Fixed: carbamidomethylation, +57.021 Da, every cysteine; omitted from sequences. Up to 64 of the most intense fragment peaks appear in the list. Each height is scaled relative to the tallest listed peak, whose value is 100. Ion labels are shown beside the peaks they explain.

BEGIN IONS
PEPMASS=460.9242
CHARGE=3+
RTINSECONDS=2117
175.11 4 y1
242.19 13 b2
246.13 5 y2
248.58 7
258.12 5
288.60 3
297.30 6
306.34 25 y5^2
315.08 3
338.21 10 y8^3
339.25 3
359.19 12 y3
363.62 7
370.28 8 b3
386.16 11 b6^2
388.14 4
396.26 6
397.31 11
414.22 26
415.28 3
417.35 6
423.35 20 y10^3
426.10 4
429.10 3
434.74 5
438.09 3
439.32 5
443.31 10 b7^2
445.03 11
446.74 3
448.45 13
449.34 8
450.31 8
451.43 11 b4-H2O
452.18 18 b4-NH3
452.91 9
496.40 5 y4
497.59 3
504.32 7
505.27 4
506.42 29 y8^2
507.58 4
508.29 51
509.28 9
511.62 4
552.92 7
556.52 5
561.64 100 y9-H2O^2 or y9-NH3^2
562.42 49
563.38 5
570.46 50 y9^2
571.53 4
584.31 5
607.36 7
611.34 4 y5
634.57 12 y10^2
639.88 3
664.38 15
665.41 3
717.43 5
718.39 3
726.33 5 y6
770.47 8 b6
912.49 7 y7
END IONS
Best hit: LKQVWDDHLAR
ID confidence: almost certain, 99%
Other candidates: none in contention
Formula: C62H97N19O17
Calculated mass: 1379.7310 Da
Explained intensity: 51%
Cleavages seen: 10 of 10
Precursor neutral mass: 1379.751 Da
Residues the ladder does not order: none

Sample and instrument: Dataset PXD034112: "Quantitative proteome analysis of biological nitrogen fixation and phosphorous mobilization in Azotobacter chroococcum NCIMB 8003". The sample: organism: Azotobacter chroococcum; strain: NCIMB 8003; material: cells. Digest: trypsin. Mass spectrometer: Orbitrap Fusion. Fragmentation method: CID. The fragment scans are low resolution (about ±0.5 m/z).